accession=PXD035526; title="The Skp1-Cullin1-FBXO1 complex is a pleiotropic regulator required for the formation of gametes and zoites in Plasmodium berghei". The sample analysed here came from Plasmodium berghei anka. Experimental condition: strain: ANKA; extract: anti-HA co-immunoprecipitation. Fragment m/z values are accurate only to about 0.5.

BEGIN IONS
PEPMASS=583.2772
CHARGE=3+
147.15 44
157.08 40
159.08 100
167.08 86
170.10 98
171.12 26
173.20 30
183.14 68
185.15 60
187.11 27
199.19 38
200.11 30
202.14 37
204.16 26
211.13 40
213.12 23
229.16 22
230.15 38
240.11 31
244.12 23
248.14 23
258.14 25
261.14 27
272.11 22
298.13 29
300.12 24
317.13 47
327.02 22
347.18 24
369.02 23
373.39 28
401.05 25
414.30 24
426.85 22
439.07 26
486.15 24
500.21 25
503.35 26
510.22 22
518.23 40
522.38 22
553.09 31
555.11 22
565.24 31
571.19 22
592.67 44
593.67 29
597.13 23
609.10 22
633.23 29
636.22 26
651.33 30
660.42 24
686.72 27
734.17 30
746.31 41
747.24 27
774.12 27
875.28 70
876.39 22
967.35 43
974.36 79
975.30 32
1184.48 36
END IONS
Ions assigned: 147.15: y1, 261.14: y2, 518.23: y4, 633.23: y5, 746.31: y6, 875.28: y7, 974.36: y8, 1184.48: y10, 592.67: y10++, 636.22: y11++, 202.14: b2, 317.13: b3, 244.12: y2-NH3, 500.21: y4-H2O, 774.12: b7 or y13++, 876.39: y7 isotope, 975.30: y8 isotope
Top hit: SNDC(+57.02)SPIVEIDKENK
P(correct): 0.99
Chemical formula: C71H118N20O29S
Monoisotopic mass: 1746.8094 Da
Bond coverage: 11 of 14
Neutral mass: 1746.810 Da
Residues the ladder does not order: S1-N2, P6-I7, K12-E13